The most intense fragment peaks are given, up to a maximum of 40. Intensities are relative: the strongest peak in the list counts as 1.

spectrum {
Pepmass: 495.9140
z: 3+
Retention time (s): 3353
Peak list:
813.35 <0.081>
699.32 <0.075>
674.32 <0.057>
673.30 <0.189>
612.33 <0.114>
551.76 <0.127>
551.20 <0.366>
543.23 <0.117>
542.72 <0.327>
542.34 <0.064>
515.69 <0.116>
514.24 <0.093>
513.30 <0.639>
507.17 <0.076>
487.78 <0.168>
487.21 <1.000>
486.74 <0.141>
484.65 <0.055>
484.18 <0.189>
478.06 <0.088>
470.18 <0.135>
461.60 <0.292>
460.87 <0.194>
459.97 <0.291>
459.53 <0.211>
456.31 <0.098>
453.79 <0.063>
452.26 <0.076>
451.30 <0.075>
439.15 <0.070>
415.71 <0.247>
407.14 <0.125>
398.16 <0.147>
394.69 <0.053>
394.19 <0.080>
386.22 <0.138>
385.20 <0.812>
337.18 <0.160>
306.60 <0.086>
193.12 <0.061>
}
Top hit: (tmtpro)-FC(cam)SNC(cam)GAPLR - confident
Mods: a TMTpro tag on the N-terminus, carbamidomethylation on C2 and carbamidomethylation on C5
Formula: C56[13C]7H101N17[15N]2O18S2
Precursor mass error: +0.9 ppm
Precursor neutral mass: 1484.720 Da
Residues whose order the peaks leave open: P8-R10
Fragment annotation: y3^2+ (193.12) | y6^2+ (337.18) | y3 (385.20) | y3 M+1 (386.22) | y7^2+ (394.19) | y4-NH3 (439.15) | b1 (452.26) | y4 (456.31) | b5^2+ (487.21) | y5 (513.30) | y5 M+1 (514.24) | b6^2+ (515.69) | b7-H2O^2+ (542.34) | b7^2+ (551.20) | b2 (612.33) | y6 (673.30) | y6 M+1 (674.32) | b3 (699.32) | b4 (813.35)

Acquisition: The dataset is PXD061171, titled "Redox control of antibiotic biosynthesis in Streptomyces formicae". The sample was obtained from Streptomyces formicae. Experimental condition: material: whole-cell biomass; medium: SFM agar; time: 5 days growth. Digestion enzyme: trypsin. Spectra were recorded on Orbitrap Eclipse using CID fragmentation. Fragment tolerance: 0.5 m/z.